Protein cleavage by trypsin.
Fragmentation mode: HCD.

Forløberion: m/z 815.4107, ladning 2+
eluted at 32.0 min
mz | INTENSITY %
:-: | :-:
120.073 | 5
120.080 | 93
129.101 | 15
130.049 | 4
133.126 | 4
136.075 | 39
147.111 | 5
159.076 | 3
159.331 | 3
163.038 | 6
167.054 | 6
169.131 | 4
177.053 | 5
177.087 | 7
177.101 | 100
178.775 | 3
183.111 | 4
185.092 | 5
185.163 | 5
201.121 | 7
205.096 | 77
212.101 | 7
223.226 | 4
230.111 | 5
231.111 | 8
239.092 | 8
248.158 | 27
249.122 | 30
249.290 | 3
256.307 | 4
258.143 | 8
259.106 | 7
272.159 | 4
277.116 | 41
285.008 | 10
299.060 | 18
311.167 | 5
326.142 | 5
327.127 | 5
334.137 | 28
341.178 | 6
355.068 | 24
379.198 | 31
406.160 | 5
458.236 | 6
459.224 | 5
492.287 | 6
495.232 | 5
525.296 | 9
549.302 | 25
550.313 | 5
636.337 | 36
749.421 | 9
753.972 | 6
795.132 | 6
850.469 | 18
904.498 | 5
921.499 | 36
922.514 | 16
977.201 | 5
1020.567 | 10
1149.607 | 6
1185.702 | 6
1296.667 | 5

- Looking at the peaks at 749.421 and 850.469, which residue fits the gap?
  The match is threonine (T): gap 101.048, residue mass 101.048.

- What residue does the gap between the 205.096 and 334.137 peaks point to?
  The gap comes to 129.041. The residue that fits is glutamate (E), residue mass 129.043.

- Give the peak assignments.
  120.080 immonium F | 129.101 y1-18 | 147.111 y1 | 177.101 a2 | 183.111 IS-18 internal | 201.121 IS internal | 205.096 b2 | 248.158 y2 | 249.122 FE-28 internal | 258.143 ISG internal | 259.106 FE-18 internal | 272.159 VAT internal | 277.116 FE internal | 334.137 b3 | 379.198 y3 | 406.160 EFE internal | 549.302 y5 | 636.337 y6 | 749.421 y7 | 850.469 y8 | 921.499 y9 | 1020.567 y10 | 1149.607 y11 | 1296.667 y12

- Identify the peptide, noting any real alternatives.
  1. GFEFEVATISGLMTK (0.99)

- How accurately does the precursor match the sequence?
  Using the theoretical m/z of 815.4133, one obtains an error of -3.2 ppm.

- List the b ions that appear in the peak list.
  b2 and b3.

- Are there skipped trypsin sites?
  None.

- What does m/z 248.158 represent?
  m/z 248.158 is labelled y2, which refers to the last 2 residues (TK), charge 1+.